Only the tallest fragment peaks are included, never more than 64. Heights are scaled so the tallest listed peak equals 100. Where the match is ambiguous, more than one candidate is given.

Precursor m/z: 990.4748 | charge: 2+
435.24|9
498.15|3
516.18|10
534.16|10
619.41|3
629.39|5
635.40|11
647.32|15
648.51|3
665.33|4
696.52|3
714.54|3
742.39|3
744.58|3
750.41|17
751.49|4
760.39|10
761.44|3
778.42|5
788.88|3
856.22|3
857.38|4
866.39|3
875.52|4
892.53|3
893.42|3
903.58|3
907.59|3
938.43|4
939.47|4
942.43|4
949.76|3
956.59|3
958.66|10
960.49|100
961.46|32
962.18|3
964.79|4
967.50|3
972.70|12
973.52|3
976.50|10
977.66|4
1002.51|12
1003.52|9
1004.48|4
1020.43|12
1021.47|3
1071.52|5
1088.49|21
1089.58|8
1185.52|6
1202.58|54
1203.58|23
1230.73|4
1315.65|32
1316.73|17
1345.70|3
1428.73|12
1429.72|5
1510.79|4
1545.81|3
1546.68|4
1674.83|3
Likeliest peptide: ETSSM[Oxidation]IINQPLDTVEMR
Confidence: 0.99
Modified residues: oxidation on M5
Elemental formula: C81H138N22O31S2
Mass error: +0.5 ppm
Share of listed intensity explained: 78%
Backbone bonds with an ion: 9 of 16
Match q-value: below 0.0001
Order not fixed by the main ion series: E1-M5, P10-L11, T13-V14, M16-R17
Identified fragments:
435.24|9 (y3+)
498.15|3 (unknown)
516.18|10 (y4-H2O+)
534.16|10 (b5-H2O+)
619.41|3 (unknown)
629.39|5 (unknown)
635.40|11 (y5+)
647.32|15 (b6-H2O+)
648.51|3 (b6-H2O+ isotope)
665.33|4 (b6+)
696.52|3 (unknown)
714.54|3 (unknown)
742.39|3 (unknown)
744.58|3 (unknown)
750.41|17 (y6+ or a7+)
751.49|4 (unknown)
760.39|10 (b7-H2O+)
761.44|3 (b7-H2O+ isotope)
778.42|5 (b7+)
788.88|3 (unknown)
856.22|3 (unknown)
857.38|4 (unknown)
866.39|3 (unknown)
875.52|4 (unknown)
892.53|3 (b8+)
893.42|3 (unknown)
903.58|3 (unknown)
907.59|3 (unknown)
938.43|4 (unknown)
939.47|4 (unknown)
942.43|4 (y8-H2O+)
949.76|3 (unknown)
956.59|3 (unknown)
958.66|10 (unknown)
960.49|100 (y8+)
961.46|32 (y8+ isotope)
962.18|3 (unknown)
964.79|4 (unknown)
967.50|3 (unknown)
972.70|12 (unknown)
973.52|3 (unknown)
976.50|10 (unknown)
977.66|4 (unknown)
1002.51|12 (b9-H2O+)
1003.52|9 (b9-H2O+ isotope)
1004.48|4 (unknown)
1020.43|12 (b9+)
1021.47|3 (b9+ isotope)
1071.52|5 (y9-NH3+)
1088.49|21 (y9+)
1089.58|8 (y9+ isotope)
1185.52|6 (y10-NH3+)
1202.58|54 (y10+)
1203.58|23 (y10+ isotope)
1230.73|4 (b11+)
1315.65|32 (y11+)
1316.73|17 (y11+ isotope)
1345.70|3 (b12+)
1428.73|12 (y12+)
1429.72|5 (unknown)
1510.79|4 (unknown)
1545.81|3 (b14+)
1546.68|4 (unknown)
1674.83|3 (b15+)

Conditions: The study's record names Bathymodiolus thermophilus and Bathymodiolus azoricus. Sample details: material: gill tissue. Digested with trypsin. Fragments were measured at unit resolution, so match them within 0.5 m/z.